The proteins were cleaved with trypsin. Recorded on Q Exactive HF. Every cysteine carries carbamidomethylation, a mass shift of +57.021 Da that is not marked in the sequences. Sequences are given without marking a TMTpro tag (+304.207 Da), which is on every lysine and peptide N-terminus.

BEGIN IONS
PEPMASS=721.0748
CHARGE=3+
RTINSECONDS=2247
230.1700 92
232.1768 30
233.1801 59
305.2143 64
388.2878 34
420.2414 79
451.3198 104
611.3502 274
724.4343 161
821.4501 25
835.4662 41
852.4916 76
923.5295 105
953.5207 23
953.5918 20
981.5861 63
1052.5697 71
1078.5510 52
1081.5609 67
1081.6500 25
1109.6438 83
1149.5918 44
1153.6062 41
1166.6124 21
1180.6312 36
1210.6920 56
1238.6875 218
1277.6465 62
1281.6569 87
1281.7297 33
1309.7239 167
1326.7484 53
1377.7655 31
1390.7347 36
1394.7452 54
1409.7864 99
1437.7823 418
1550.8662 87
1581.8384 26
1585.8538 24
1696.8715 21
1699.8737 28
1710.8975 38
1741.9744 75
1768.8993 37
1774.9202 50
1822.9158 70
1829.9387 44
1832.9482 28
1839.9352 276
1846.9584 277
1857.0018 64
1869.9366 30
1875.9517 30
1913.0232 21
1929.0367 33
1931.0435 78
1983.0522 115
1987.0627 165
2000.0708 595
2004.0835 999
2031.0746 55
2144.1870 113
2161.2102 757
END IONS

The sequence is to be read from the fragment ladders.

The neutral mass is 2160.203 Da for the 3+ precursor at m/z 721.0748.

y series, C-terminal residue first, counted from water plus a proton (19.018):
y1 451.3198: +432.3020 = K(+304.21)
y2 611.3502: +160.0304 = C(+57.02)
y3 724.4343: +113.0841 = L/I
y4 852.4916: +128.0573 = Q
y5 923.5295: +71.0379 = A
y6 1052.5697: +129.0402 = E
y7 1180.6312: +128.0615 = Q
y9 1741.9744: +561.3432 = possibly E + K(+304.21) (order not shown)
MH+ - last y ion: 419.24 = a gap consistent with D, after taking off the terminal +304.21

b fragments, read from the N-terminus, starting with one proton (1.007):
b1 420.2414: +419.2341 = a gap consistent with D, after taking off the terminal +304.21
b3 981.5861: +561.3447 = possibly E + K(+304.21) (order not shown)
b4 1109.6438: +128.0577 = Q
b5 1238.6875: +129.0437 = E
b6 1309.7239: +71.0364 = A
b7 1437.7823: +128.0584 = Q
b8 1550.8662: +113.0839 = L/I
b9 1710.8975: +160.0313 = C(+57.02)
What is left from the last b ion to MH+ less water: 432.30 = K(+304.21)

Together the steps give <gap 419.2341><gap 561.3447>QEAQLCK, with each open stretch written as its mass. Mass does not tell L from I, so L stands for either.

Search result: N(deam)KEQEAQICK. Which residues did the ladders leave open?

(tmtpro)-N(deam) weighs 419.234, for the gap of 419.2341.
K(tmtpro)E weighs 561.345, for the gap of 561.3447.
Its calculated mass is 2160.203 Da, and the precursor gives 2160.203.

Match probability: 0.99
Annotated peaks:
305.2143,intact tag
420.2414,b1
451.3198,y1
611.3502,y2
724.4343,y3
835.4662,y4-NH3
852.4916,y4
923.5295,y5
953.5918,a3
981.5861,b3
1052.5697,y6
1081.6500,a4
1109.6438,b4
1180.6312,y7
1210.6920,a5
1238.6875,b5
1281.7297,a6
1309.7239,b6
1409.7864,a7
1437.7823,b7
1550.8662,b8
1710.8975,b9
1741.9744,y9
2161.2102,precursor